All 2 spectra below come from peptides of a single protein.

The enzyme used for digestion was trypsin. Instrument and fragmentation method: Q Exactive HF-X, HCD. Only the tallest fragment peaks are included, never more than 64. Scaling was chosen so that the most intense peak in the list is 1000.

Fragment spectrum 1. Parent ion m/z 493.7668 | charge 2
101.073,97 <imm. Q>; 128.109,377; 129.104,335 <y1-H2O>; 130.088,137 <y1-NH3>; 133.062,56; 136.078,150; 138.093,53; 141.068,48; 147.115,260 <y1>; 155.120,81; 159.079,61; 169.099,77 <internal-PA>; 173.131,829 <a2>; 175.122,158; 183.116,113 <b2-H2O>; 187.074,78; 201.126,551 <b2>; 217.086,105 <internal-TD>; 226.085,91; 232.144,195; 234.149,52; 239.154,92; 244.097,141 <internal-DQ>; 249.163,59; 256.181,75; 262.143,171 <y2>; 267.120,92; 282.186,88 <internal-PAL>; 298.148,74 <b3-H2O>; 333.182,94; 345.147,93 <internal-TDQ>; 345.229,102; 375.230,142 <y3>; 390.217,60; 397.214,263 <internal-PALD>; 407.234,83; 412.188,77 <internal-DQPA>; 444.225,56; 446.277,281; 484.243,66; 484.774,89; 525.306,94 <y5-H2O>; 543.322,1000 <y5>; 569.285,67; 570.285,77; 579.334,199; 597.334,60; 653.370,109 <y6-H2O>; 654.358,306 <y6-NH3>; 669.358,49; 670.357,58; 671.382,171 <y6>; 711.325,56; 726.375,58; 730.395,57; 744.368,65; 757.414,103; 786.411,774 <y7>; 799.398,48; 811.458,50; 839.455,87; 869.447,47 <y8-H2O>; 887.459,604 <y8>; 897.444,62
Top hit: VTDQPALDK
Certainty: confident

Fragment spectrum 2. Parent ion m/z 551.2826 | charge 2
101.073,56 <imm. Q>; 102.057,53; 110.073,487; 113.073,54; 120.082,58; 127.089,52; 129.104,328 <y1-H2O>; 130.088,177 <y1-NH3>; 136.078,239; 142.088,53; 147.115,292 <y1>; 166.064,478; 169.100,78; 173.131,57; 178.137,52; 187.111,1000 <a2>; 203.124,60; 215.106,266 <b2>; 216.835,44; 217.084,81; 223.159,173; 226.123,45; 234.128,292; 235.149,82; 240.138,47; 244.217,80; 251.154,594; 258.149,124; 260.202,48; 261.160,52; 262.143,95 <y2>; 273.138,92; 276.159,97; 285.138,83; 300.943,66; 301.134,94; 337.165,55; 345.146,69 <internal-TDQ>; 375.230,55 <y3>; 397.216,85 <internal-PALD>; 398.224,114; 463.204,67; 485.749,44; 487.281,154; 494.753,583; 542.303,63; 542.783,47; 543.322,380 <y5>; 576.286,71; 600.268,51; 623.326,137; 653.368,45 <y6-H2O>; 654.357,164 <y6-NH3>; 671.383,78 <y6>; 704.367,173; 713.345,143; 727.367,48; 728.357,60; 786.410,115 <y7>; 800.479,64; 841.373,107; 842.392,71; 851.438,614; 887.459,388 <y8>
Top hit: DVTDQPALDK
Certainty: confident

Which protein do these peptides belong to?
Enolase (eno, A0A1D2K5L8, Brochothrix thermosphacta).

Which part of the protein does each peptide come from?
DVTDQPALDK (83-92), VTDQPALDK (84-92).

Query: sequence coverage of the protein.
Coverage by residue: 10 of 431 (2%).